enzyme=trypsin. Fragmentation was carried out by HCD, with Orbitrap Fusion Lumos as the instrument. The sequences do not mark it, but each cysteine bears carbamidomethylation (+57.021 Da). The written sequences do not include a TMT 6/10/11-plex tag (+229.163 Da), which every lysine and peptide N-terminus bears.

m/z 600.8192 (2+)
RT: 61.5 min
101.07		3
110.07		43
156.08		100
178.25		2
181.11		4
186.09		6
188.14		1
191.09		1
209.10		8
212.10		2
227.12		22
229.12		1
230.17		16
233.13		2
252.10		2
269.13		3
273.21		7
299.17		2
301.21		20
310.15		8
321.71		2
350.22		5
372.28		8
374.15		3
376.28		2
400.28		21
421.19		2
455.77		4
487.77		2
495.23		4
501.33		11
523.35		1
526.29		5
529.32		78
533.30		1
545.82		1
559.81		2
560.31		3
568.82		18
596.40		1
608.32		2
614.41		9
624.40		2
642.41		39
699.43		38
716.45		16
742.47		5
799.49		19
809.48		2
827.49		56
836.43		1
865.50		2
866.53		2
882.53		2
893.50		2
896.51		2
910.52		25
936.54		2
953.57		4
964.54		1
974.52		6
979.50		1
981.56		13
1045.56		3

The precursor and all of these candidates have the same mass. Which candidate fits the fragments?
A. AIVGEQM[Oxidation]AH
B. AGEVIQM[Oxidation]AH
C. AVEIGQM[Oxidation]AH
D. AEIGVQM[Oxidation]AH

Result: C, AVEIGQM[Oxidation]AH.

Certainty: very strong, 99%
Interpreted peaks: immonium Q (101.07), immonium H (110.07), y1 (156.08), internal-GQ (186.09), y2-H2O (209.10), y2 (227.12), internal-VE (229.12), tag ion (230.17), a1 (273.21), internal-IGQ (299.17), b1 (301.21), y3-CH4SO (310.15), a2 (372.28), y3 (374.15), b2 (400.28), y5-CH4SO (495.23), a3 (501.33), b3 (529.32), p-CH4SO(2+) (568.82), y6-CH4SO (608.32), a4 (614.41), b4-H2O (624.40), b4 (642.41), b5 (699.43), a6 (799.49), b6-H2O (809.48), b6 (827.49), y8-CH4SO (836.43), b7-CH4SO (910.52), b7 (974.52), b8-CH4SO (981.56), b8 (1045.56)